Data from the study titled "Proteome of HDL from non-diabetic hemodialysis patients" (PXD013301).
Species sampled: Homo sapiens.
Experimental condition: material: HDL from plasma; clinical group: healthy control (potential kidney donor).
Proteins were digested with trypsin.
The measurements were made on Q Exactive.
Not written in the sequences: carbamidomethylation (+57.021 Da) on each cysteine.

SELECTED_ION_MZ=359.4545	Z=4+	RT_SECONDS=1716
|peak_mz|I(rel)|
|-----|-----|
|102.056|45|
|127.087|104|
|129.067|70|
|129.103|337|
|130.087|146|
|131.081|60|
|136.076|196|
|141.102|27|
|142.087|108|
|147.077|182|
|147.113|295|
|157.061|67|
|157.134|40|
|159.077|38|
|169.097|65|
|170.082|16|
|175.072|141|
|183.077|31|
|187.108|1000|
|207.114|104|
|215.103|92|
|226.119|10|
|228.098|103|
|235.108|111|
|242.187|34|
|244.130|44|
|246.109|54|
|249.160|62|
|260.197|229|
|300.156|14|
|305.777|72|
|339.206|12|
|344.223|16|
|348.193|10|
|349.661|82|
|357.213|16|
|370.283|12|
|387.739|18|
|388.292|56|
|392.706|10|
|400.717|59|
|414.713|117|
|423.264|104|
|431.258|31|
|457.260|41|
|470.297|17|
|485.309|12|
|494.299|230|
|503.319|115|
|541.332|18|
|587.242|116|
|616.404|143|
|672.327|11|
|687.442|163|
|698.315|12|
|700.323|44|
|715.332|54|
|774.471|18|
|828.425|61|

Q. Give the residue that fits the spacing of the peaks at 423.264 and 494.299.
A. The peaks are 71.035 apart, matching alanine (A) with residue mass 71.037.

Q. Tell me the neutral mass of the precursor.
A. Using (m/z − 1.00728) × 4, the mass is 1433.789 Da.

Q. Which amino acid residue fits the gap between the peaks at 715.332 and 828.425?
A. The difference is 113.093, which corresponds to leucine or isoleucine (L/I), residue mass 113.084.

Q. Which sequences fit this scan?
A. KGEREDLIAYLK
Conf.: 99%

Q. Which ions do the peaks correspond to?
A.
102.06: Imm-E
129.10: y1-H2O
130.09: y1-NH3
136.08: Imm-Y
147.11: y1
169.10: b2-NH3
242.19: y2-H2O
260.20: y2
348.19: internal IAY
349.66: b6-NH3^2
414.71: b7^2
423.26: y3
494.30: y4
698.32: b6-NH3
715.33: b6
828.43: b7

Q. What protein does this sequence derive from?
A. Cytochrome c (CYCS, P62894, Bos taurus), residues 89 to 100.